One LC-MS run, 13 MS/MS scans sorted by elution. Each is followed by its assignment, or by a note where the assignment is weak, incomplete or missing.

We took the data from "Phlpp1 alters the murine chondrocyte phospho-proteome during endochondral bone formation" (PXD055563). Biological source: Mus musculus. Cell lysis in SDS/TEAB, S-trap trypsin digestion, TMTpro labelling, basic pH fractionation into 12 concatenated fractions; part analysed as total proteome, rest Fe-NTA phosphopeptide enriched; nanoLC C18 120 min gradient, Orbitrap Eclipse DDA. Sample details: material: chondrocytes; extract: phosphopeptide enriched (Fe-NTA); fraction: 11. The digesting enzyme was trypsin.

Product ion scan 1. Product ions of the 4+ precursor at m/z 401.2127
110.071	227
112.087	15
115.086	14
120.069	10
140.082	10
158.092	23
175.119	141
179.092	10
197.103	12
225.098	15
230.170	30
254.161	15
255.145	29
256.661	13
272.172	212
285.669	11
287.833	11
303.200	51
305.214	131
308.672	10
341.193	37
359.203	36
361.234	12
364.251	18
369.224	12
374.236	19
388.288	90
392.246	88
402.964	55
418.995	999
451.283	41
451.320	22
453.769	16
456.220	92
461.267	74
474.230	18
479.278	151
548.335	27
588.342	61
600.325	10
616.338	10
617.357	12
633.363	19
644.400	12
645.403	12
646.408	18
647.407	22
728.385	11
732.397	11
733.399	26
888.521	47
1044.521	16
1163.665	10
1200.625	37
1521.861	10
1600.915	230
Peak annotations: 175.119 (y1); 272.172 (y2); 392.246 (b1); 479.278 (b2); 616.338 (b3); 308.672 (b3++); 1163.665 (b5); 158.092 (y1-NH3); 254.161 (y2-H2O); 255.145 (y2-NH3); 341.193 (y3-H3PO4); 456.220 (y4-H3PO4); 888.521 (y5-H3PO4); 461.267 (b2-H2O); 364.251 (a1); 451.283 (a2); 588.342 (a3); 110.071 (H immonium); 112.087 (R-NH3 immonium); 305.214 (tag ion)
Potential peptides:
* [TMTpro]-SSHK[TMTpro]DS[Phospho]PR (prob. 98%)
Modifications: a TMTpro tag on the N-terminus, a TMTpro tag on K4 and phosphorylation on S6; Formula: C52[13C]14H111N16[15N]4O23P; Theoretical neutral mass: 1600.8220 Da; Bonds covered: 6 of 7

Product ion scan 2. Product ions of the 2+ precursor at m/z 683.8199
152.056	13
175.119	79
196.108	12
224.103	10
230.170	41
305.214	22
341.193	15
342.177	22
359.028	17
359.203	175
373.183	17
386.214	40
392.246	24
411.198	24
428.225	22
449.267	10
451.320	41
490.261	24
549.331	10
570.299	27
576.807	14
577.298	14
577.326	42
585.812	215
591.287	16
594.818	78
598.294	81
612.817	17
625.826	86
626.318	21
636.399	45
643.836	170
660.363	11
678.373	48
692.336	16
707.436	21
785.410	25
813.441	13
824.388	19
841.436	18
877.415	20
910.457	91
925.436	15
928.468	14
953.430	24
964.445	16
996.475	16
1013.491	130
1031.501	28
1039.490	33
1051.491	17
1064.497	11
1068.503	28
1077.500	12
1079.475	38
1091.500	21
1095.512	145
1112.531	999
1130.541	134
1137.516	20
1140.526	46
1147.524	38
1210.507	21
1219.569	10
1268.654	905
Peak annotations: 175.119 (y1); 359.203 (y3); 392.246 (b1); 449.267 (b2); 577.326 (b3); 678.373 (b4); 841.436 (b5); 341.193 (y3-H2O); 342.177 (y3-NH3); 428.225 (y4-H3PO4); 591.287 (y5-H3PO4); 692.336 (y6-H3PO4); 877.415 (y8-H3PO4); 660.363 (b4-H2O); 910.457 (b6-H3PO4); 549.331 (a3); 813.441 (a5); 305.214 (tag ion)
Potential peptides:
* [TMTpro]-SGQTYS[Phospho]PSR (prob. 90%)
Modifications: a TMTpro tag on the N-terminus and phosphorylation on S6; Formula: C48[13C]7H89N14[15N]2O22P; Theoretical neutral mass: 1365.6250 Da; Bonds covered: 7 of 8

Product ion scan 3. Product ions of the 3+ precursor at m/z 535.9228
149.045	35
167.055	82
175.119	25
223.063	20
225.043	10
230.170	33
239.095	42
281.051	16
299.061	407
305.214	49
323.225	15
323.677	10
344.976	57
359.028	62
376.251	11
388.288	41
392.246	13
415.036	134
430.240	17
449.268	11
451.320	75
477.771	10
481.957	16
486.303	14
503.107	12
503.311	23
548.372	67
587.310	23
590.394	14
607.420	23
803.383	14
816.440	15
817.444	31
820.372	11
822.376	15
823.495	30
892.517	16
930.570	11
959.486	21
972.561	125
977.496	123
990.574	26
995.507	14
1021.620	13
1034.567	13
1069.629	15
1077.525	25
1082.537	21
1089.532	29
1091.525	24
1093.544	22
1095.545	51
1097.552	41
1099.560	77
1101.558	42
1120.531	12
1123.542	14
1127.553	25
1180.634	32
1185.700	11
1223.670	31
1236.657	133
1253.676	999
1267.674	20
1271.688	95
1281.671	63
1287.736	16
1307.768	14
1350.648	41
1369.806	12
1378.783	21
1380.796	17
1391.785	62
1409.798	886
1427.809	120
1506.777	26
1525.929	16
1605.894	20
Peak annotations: 451.320 (y1); 607.420 (y2); 823.495 (y4); 392.246 (b1); 449.268 (b2); 590.394 (y2-NH3); 892.517 (y5-H3PO4); 803.383 (prec++); 305.214 (tag ion)
Potential peptides:
* [TMTpro]-SGS[Phospho]S[Phospho]SERK[TMTpro] (prob. 85%)
* none of these (prob. 15%)
Modifications: a TMTpro tag on the N-terminus, phosphorylation on S3, phosphorylation on S4 and a TMTpro tag on K8; Formula: C47[13C]14H108N14[15N]4O27P2; Theoretical neutral mass: 1604.7458 Da; Bonds covered: 5 of 7

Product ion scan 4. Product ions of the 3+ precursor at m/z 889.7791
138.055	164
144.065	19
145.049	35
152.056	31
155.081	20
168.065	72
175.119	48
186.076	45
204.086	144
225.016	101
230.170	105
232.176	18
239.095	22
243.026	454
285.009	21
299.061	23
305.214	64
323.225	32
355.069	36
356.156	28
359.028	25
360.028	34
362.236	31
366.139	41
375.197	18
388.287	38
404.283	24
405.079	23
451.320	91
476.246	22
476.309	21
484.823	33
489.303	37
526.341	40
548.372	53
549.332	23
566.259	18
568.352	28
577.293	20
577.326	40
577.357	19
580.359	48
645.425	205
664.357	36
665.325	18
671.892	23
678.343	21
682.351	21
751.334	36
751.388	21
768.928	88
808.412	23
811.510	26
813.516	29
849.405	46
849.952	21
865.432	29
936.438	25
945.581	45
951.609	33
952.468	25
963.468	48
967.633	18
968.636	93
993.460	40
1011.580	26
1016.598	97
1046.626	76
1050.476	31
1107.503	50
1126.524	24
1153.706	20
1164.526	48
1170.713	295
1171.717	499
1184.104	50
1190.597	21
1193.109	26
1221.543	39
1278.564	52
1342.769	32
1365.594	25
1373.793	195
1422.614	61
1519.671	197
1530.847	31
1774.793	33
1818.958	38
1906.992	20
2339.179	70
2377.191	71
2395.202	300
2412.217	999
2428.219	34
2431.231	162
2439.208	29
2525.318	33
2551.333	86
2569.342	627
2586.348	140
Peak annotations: 451.320 (y1); 548.372 (y2); 645.425 (y3); 945.581 (y6); 1046.626 (y7); 580.359 (y8++); 362.236 (b1); 577.326 (b4); 664.357 (b5); 751.388 (b6); 808.412 (b7); 865.432 (b8); 952.468 (b9); 1126.524 (b11); 1342.769 (y10-H3PO4); 671.892 (y10-H3PO4++); 1530.847 (y12-H3PO4); 1818.958 (y16-H3PO4); 549.332 (a4); 305.214 (tag ion)
Potential peptides:
* [TMTpro]-GGGTSSGGSSSTNS[Phospho]LTGSRPPK[TMTpro] (prob. 85%)
* none of these (prob. 15%)
Modifications: a TMTpro tag on the N-terminus, phosphorylation on S14 and a TMTpro tag on K22; Formula: C93[13C]14H182N29[15N]4O43P; Theoretical neutral mass: 2666.3158 Da; Bonds covered: 14 of 21

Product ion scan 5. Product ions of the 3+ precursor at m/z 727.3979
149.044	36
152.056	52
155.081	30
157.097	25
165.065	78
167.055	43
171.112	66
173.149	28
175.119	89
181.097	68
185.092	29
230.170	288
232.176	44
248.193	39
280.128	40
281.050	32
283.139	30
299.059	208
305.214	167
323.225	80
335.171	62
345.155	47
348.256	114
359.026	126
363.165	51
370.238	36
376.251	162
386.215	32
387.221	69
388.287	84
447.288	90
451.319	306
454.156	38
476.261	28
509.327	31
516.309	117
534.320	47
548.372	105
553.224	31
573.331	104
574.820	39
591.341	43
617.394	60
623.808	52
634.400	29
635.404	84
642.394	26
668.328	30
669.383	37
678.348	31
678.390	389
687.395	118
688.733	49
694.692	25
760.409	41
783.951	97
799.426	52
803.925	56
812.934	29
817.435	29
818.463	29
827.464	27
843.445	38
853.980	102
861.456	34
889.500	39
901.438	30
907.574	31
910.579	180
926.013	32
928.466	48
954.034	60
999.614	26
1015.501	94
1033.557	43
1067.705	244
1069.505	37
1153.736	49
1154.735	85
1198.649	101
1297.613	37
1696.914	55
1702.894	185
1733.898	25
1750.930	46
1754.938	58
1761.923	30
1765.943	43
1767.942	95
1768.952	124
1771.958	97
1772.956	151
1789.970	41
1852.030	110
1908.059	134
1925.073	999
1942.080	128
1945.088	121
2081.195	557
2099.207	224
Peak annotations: 451.319 (y1); 1067.705 (y4); 1154.735 (y5); 642.394 (y6++); 783.951 (y9++); 1733.898 (y10); 376.251 (b1); 447.288 (b2); 818.463 (y10-H3PO4++); 853.980 (y11-H3PO4++); 516.309 (b3-H3PO4); 573.331 (b4-H3PO4); 799.426 (b6-H3PO4); 928.466 (b7-H3PO4); 1015.501 (b8-H3PO4); 348.256 (a1); 305.214 (tag ion)
Potential peptides:
* [TMTpro]-AAS[Phospho]GPEESPSK[TMTpro]K[TMTpro] (prob. 80%)
* [TMTpro]-AASGPEES[Phospho]PSK[TMTpro]K[TMTpro] (prob. 20%)
The doubt is over which residue is modified.

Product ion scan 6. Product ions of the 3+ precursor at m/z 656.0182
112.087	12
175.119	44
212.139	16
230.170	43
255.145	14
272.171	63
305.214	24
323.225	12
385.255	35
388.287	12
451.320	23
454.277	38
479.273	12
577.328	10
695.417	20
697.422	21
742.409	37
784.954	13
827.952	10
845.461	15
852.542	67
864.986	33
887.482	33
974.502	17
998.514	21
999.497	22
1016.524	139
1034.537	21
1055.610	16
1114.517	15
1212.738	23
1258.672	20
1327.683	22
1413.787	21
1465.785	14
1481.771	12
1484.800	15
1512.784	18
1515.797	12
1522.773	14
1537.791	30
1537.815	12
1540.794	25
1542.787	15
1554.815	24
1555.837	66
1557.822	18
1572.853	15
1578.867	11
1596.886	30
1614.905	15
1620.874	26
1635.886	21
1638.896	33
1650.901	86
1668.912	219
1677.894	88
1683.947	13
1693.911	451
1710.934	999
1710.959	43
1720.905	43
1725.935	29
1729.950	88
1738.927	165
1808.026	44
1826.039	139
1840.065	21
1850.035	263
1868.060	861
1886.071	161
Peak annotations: 175.119 (y1); 272.171 (y2); 385.255 (y3); 852.542 (b2); 255.145 (y2-NH3); 454.277 (y4-H3PO4); 887.482 (y7-H3PO4); 1016.524 (y8-H3PO4); 742.409 (b7-H3PO4++); 1596.886 (b8-H3PO4); 112.087 (R-NH3 immonium); 305.214 (tag ion)
Potential peptides:
* [TMTpro]-K[TMTpro]DENYRS[Phospho]LPR (prob. 90%)
Modifications: a TMTpro tag on the N-terminus, a TMTpro tag on K1 and phosphorylation on S7; Formula: C70[13C]14H139N20[15N]4O27P; Theoretical neutral mass: 1965.0330 Da; Bonds covered: 4 of 9

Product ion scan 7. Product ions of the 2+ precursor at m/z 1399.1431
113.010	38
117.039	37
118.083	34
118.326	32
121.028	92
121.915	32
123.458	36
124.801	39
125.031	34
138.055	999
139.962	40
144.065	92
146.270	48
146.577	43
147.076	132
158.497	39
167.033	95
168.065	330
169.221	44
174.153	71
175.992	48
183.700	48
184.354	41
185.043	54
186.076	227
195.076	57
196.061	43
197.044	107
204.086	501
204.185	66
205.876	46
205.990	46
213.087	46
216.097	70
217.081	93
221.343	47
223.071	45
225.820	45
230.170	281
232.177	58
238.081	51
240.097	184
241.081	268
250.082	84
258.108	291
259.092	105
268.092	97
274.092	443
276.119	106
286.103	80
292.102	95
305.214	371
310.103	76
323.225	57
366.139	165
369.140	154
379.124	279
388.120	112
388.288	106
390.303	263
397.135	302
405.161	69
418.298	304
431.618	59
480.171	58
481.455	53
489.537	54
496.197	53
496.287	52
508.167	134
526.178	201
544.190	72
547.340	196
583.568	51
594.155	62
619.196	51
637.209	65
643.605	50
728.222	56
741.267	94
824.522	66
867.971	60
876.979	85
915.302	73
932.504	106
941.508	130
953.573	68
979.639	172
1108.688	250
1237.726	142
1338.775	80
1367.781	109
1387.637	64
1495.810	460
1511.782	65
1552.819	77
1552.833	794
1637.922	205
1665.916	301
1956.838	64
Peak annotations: 147.076 (y1); 276.119 (y2); 405.161 (y3); 418.298 (b1); 547.340 (b2); 979.639 (b3); 1108.688 (b4); 1237.726 (b5); 1495.810 (b7); 1552.833 (b8); 1665.916 (b9); 876.979 (b10++); 258.108 (y2-H2O); 259.092 (y2-NH3); 867.971 (b10-H2O++); 390.303 (a1); 1637.922 (a9); 305.214 (tag ion)
Potential peptides:
* [TMTpro]-LEK[TMTpro]EEEEGISQES[Phospho]SEEEQ (prob. 35%)
* [TMTpro]-LEK[TMTpro]EEEEGIS[Phospho]QESSEEEQ (prob. 35%)
* [TMTpro]-LEK[TMTpro]EEEEGISQESS[Phospho]EEEQ (prob. 25%)
The doubt is over which residue is modified.

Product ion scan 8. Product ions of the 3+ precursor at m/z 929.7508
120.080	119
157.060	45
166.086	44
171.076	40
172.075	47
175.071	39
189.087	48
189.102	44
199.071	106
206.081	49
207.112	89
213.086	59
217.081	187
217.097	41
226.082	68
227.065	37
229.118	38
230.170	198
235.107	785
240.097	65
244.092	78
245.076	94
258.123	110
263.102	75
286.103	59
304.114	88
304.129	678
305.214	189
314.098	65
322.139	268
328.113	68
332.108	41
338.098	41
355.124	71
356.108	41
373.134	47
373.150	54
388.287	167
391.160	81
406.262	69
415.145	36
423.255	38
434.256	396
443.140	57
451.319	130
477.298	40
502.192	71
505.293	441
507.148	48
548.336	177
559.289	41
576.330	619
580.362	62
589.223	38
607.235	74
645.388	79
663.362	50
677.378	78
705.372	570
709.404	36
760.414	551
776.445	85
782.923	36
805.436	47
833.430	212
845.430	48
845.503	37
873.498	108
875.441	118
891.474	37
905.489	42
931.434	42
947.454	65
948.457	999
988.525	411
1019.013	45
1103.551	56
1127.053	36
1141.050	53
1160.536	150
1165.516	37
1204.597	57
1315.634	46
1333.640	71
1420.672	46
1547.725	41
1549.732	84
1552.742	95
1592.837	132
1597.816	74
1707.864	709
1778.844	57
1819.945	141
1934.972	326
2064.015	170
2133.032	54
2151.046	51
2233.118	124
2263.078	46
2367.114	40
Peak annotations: 166.086 (y1); 507.148 (y4); 434.256 (b1); 505.293 (b2); 576.330 (b3); 705.372 (b4); 833.430 (b5); 948.457 (b6); 1160.536 (b8); 1592.837 (b9); 1707.864 (b10); 1141.050 (b15++); 235.107 (y2-H3PO4); 322.139 (y3-H3PO4); 931.434 (b6-NH3); 845.430 (b10-H2O++); 2263.078 (b15-H2O); 406.262 (a1); 477.298 (a2); 548.336 (a3); 677.378 (a4); 805.436 (a5); 157.060 (int SS-H2O); 175.071 (int SS); 189.087 (int ES-CO); 199.071 (int ES-H2O); 213.086 (int DP); 217.081 (int ES); 227.065 (int DE-H2O); 229.118 (int DI); 244.092 (int QD); 245.076 (int DE); 286.103 (int SES-H2O); 304.114 (int SES); 314.098 (int DES-H2O); 328.113 (int DPD); 332.108 (int DES); 355.124 (int EQD-H2O); 373.134 (int EQD); 645.388 (int PDK[TMTpro]); 663.362 (int DK[TMTpro]D); 760.414 (int DPDK[TMTpro]); 776.445 (int DK[TMTpro]DI); 873.498 (int PDK[TMTpro]DI); 988.525 (int PDK[TMTpro]DID); 120.080 (F immonium); 305.214 (tag ion)
Potential peptides:
* [TMTpro]-EAAEQDPDK[TMTpro]DIDESESSS[Phospho]F (prob. 90%)
* [TMTpro]-EAAEQDPDK[TMTpro]DIDESESS[Phospho]SF (prob. 10%)
The doubt is over which residue is modified.
Modifications: a TMTpro tag on the N-terminus, a TMTpro tag on K9 and phosphorylation on S18; Formula: C101[13C]14H178N23[15N]4O50P; Theoretical neutral mass: 2786.2305 Da; Bonds covered: 11 of 18

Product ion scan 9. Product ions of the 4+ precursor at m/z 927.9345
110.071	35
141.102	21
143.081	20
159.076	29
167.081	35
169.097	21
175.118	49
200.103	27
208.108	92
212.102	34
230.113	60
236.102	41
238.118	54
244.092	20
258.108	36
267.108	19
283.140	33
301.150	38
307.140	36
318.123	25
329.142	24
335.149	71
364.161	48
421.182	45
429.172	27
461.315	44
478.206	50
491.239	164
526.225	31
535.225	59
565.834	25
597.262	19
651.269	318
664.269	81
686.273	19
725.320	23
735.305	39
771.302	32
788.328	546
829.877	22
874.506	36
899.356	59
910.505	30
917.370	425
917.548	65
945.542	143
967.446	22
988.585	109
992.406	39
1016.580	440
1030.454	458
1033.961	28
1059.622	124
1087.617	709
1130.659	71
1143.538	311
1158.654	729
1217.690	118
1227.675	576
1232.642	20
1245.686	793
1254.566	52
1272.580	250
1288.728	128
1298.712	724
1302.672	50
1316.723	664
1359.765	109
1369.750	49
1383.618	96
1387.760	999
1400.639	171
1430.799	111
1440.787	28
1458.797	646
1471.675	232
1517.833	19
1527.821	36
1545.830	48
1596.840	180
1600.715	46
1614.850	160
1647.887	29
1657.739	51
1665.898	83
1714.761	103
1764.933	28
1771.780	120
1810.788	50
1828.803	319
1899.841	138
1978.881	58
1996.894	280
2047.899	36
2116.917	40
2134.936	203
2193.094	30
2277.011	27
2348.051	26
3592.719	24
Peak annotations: 175.118 (y1); 335.149 (y2); 491.239 (y4); 651.269 (y5); 788.328 (y6); 917.370 (y7); 1030.454 (y8); 1143.538 (y9); 1272.580 (y10); 1400.639 (y11); 1471.675 (y12); 1600.715 (y13); 1657.739 (y14); 1714.761 (y15); 1771.780 (y16); 1828.803 (y17); 1899.841 (y18); 1996.894 (y19); 461.315 (b1); 874.506 (b6); 945.542 (b7); 1016.580 (b8); 1087.617 (b9); 1158.654 (b10); 1245.686 (b11); 1316.723 (b12); 1387.760 (b13); 1458.797 (b14); 1545.830 (b15); 318.123 (y2-NH3); 771.302 (y6-NH3); 899.356 (y7-H2O); 1254.566 (y10-H2O); 1383.618 (y11-NH3); 1810.788 (y17-H2O); 1978.881 (y19-H2O); 1227.675 (b11-H2O); 1298.712 (b12-H2O); 1369.750 (b13-H2O); 1440.787 (b14-H2O); 1527.821 (b15-H2O); 1614.850 (b16-H3PO4); 917.548 (a7); 988.585 (a8); 1059.622 (a9); 1130.659 (a10); 1217.690 (a11); 1288.728 (a12); 1359.765 (a13); 1430.799 (a14); 1517.833 (a15); 141.102 (int PA-CO); 143.081 (int AA); 159.076 (int AS); 169.097 (int PA); 200.103 (int AQ); 212.102 (int AAS-H2O); 230.113 (int AAS); 244.092 (int GGE); 258.108 (int QE); 267.108 (int EH); 283.140 (int PAGG); 301.150 (int SAAA); 110.071 (H immonium)
Potential peptides:
* [TMTpro]-RPAASSAAAASAAASS[Phospho]PAGGGGEAQELLEHC[Carbamidomethyl]GVC[Carbamidomethyl]R (prob. 98%)
Modifications: a TMTpro tag on the N-terminus, phosphorylation on S16, carbamidomethylation on C31 and carbamidomethylation on C34; Formula: C141[13C]7H244N47[15N]2O56PS2; Theoretical neutral mass: 3707.7106 Da; Bonds covered: 29 of 34

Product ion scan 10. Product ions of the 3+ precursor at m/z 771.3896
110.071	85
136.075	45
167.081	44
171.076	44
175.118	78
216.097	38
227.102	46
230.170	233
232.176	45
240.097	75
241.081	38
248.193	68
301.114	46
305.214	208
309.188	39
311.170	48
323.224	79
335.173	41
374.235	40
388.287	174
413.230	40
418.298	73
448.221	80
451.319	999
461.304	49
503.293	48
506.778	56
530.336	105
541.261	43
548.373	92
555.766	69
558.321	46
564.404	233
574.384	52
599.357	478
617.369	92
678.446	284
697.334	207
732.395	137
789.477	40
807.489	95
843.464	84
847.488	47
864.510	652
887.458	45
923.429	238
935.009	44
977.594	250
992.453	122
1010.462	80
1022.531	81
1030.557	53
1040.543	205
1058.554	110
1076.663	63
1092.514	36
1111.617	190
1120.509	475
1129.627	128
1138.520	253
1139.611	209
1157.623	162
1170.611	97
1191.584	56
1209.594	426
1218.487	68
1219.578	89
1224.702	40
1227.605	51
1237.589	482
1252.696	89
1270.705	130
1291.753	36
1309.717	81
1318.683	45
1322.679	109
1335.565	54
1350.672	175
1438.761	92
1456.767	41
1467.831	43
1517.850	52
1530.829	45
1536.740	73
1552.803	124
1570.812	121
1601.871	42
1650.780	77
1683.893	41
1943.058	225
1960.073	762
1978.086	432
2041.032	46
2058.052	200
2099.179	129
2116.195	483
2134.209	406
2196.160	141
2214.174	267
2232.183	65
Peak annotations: 451.319 (y1); 564.404 (y2); 678.446 (y3); 807.489 (y4); 864.510 (y5); 977.594 (y6); 1076.663 (y7); 1335.565 (b8); 789.477 (y4-H2O); 847.488 (y5-NH3); 530.336 (b2-H2O); 617.369 (b3-H3PO4); 697.334 (b3-H2O); 309.188 (b3-H3PO4++); 843.464 (b5-H3PO4); 923.429 (b5-H2O); 1010.462 (b6-H3PO4); 1138.520 (b7-H3PO4); 1218.487 (b7-H2O); 1237.589 (b8-H3PO4); 1350.672 (b9-H3PO4); 1536.740 (b11-H3PO4); 1650.780 (b12-H3PO4); 301.114 (int GEN); 305.214 (tag ion)
Potential peptides:
* [TMTpro]-SRS[Phospho]PES[Phospho]QVIGENIK[TMTpro] (prob. 50%)
* [TMTpro]-S[Phospho]RSPES[Phospho]QVIGENIK[TMTpro] (prob. 30%)
* [TMTpro]-S[Phospho]RS[Phospho]PESQVIGENIK[TMTpro] (prob. 20%)
The doubt is over which residue is modified.

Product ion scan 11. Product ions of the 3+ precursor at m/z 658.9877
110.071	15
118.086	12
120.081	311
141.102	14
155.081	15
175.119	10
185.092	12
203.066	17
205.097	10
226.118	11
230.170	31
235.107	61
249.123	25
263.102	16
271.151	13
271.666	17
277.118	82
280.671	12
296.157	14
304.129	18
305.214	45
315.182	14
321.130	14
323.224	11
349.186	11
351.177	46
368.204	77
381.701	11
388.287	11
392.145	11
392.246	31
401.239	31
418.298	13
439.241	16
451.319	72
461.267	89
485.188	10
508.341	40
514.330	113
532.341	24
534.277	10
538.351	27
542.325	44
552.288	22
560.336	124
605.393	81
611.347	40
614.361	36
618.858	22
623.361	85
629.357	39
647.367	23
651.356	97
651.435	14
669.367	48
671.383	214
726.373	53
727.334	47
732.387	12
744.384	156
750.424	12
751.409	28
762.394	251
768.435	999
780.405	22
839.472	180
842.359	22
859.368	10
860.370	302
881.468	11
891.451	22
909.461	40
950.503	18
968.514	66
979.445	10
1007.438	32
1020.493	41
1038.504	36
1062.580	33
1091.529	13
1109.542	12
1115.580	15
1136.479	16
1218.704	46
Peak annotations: 118.086 (y1); 401.239 (y4); 614.361 (y6); 671.383 (y7); 768.435 (y8); 839.472 (y9); 968.514 (y10); 1115.580 (y11); 392.246 (b1); 860.370 (b5); 1007.438 (b6); 1136.479 (b7); 750.424 (y8-H2O); 751.409 (y8-NH3); 950.503 (y10-H2O); 461.267 (b2-H3PO4); 560.336 (b3-H3PO4); 647.367 (b4-H3PO4); 727.334 (b4-H2O); 762.394 (b5-H3PO4); 842.359 (b5-H2O); 909.461 (b6-H3PO4); 1038.504 (b7-H3PO4); 1109.542 (b8-H3PO4); 979.445 (a6); 155.081 (int PG); 185.092 (int PS); 203.066 (int SD); 226.118 (int APG); 235.107 (int DF-CO); 249.123 (int FE-CO); 263.102 (int DF); 271.151 (int GGR); 277.118 (int FE); 368.204 (int PGGR); 392.145 (int DFE); 552.288 (int PGGRPS); 120.081 (F immonium); 305.214 (tag ion)
Potential peptides:
* [TMTpro]-SS[Phospho]VSDFEAPGGRPSVV (prob. 95%)
Modifications: a TMTpro tag on the N-terminus and phosphorylation on S2; Formula: C76[13C]7H133N20[15N]2O31P; Theoretical neutral mass: 1973.9420 Da; Bonds covered: 9 of 15

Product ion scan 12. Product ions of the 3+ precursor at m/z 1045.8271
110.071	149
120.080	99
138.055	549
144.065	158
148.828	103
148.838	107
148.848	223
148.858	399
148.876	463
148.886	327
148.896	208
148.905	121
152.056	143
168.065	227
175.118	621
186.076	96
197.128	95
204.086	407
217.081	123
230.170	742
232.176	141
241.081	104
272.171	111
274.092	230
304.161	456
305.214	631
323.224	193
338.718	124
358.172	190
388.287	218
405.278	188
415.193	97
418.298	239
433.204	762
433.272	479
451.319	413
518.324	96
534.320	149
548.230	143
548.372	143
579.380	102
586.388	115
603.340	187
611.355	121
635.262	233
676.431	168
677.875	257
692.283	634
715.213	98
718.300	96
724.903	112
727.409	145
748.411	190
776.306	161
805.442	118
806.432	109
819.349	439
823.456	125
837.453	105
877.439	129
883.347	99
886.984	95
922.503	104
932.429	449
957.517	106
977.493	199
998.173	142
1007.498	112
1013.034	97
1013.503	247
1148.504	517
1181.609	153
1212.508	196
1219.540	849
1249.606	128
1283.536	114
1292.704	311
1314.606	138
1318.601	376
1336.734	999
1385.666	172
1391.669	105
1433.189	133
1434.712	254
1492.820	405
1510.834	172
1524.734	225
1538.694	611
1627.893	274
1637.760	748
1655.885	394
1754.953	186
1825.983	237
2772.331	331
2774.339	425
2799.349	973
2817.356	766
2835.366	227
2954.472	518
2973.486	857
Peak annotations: 175.118 (y1); 304.161 (y2); 433.204 (y3); 548.230 (y4); 635.262 (y5); 883.347 (y7); 1212.508 (y10); 1283.536 (y11); 433.272 (b1); 534.320 (b2); 1434.712 (b7); 877.439 (b10++); 415.193 (y3-H2O); 718.300 (y6-CH4SO); 819.349 (y7-CH4SO); 932.429 (y8-CH4SO); 1148.504 (y10-CH4SO); 1219.540 (y11-CH4SO); 1318.601 (y12-CH4SO); 1538.694 (y14-CH4SO); 1637.760 (y15-CH4SO); 603.340 (b3-H3PO4); 518.324 (b4-H3PO4++); 611.355 (b6-H3PO4++); 1336.734 (b7-H3PO4); 1492.820 (b9-H3PO4); 1655.885 (b10-H3PO4); 1754.953 (b11-H3PO4); 1825.983 (b12-H3PO4); 405.278 (a1); 305.214 (tag ion)
Potential peptides:
* [TMTpro]-QTS[Phospho]K[TMTpro]GEDVGYVASEITM[Oxidation]SDEER (prob. 90%)
Modifications: a TMTpro tag on the N-terminus, phosphorylation on S3, a TMTpro tag on K4 and oxidation on M17; Formula: C115[13C]14H210N29[15N]4O52PS; Theoretical neutral mass: 3134.4612 Da; Bonds covered: 12 of 21

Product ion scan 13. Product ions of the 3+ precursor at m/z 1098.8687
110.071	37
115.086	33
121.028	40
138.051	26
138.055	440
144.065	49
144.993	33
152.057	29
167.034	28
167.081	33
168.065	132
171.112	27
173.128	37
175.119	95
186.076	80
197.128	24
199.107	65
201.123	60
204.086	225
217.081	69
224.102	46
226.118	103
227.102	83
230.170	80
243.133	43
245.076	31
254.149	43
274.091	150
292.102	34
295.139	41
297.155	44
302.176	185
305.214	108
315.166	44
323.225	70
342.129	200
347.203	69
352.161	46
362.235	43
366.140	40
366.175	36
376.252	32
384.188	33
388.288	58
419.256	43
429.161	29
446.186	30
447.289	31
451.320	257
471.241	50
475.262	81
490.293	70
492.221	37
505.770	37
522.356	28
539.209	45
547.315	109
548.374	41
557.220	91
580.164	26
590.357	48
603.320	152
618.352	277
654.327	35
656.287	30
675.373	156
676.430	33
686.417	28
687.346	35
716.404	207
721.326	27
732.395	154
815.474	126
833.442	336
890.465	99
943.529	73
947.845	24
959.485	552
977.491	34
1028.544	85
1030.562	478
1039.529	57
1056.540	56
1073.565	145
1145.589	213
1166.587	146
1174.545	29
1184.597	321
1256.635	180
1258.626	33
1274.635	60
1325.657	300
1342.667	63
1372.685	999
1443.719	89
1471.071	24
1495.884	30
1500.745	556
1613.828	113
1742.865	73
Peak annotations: 175.119 (y1); 347.203 (y3); 475.262 (y4); 603.320 (y5); 716.404 (y6); 815.474 (y7); 943.529 (y8); 1030.562 (y9); 1145.589 (y10); 1274.635 (y11); 362.235 (b1); 419.256 (b2); 490.293 (b3); 547.315 (b4); 618.352 (b5); 675.373 (b6); 732.395 (b7); 833.442 (b8); 890.465 (b9); 1325.657 (y27-H3PO4++); 959.485 (b10-H3PO4); 1056.540 (b11-H3PO4); 1184.597 (b12-H3PO4); 1342.667 (b14-H3PO4); 590.357 (a5); 171.112 (int IG); 173.128 (int SL-CO); 199.107 (int PE-CO); 201.123 (int SL); 217.081 (int ED-CO); 226.118 (int PQ); 227.102 (int PE); 243.133 (int LE); 245.076 (int ED); 297.155 (int PQA); 315.166 (int SQV); 342.129 (int PED); 384.188 (int PQAS); 429.161 (int PEDS); 557.220 (int PEDSQ); 656.287 (int PEDSQV); 305.214 (tag ion)
Potential peptides:
* [TMTpro]-GGAGAGGTGS[Phospho]PQASLEIGAPEDSQVLQQATR (prob. 85%)
* [TMTpro]-GGAGAGGTGSPQAS[Phospho]LEIGAPEDSQVLQQATR (prob. 10%)
The doubt is over which residue is modified.
Modifications: a TMTpro tag on the N-terminus and phosphorylation on S10; Formula: C127[13C]7H222N39[15N]2O53P; Theoretical neutral mass: 3293.5850 Da; Bonds covered: 19 of 30